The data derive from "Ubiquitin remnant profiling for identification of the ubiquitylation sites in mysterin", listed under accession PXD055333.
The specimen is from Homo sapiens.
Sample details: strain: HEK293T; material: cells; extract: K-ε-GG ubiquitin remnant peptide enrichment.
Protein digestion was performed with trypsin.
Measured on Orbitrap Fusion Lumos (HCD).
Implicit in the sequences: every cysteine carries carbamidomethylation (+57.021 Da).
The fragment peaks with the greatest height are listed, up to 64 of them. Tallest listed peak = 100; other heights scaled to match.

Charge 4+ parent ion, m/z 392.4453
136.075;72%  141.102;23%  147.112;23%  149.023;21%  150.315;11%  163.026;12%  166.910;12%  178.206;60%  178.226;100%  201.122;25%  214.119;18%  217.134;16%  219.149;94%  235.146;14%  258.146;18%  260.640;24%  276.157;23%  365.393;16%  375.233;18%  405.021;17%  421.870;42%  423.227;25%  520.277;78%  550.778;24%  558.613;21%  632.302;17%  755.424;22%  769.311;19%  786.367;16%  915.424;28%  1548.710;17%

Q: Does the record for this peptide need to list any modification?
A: Yes. Modification entry: a diglycine remnant of ubiquitin on K4.

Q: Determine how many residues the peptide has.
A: Length: 11 residues.

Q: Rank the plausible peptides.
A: FVYK[GG]EEHPFEK
Confidence: 99%
Not ruled out: none found

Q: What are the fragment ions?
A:
a2: 219.149
y4: 520.277
imm(Y): 136.075
y7: 915.424
y3: 423.227
y4²⁺: 260.640
y1: 147.112
y2: 276.157
y2-H2O: 258.146
y6: 786.367

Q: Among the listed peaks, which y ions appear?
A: y1, y2, y3, y4, y6 and y7.

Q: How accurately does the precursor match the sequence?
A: The theoretical m/z is 392.4451, which gives an error of +0.4 ppm.

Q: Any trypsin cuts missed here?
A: None were missed.

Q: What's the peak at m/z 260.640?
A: At m/z 260.640: y4²⁺, corresponding to the last 4 residues (PFEK), charge 2+.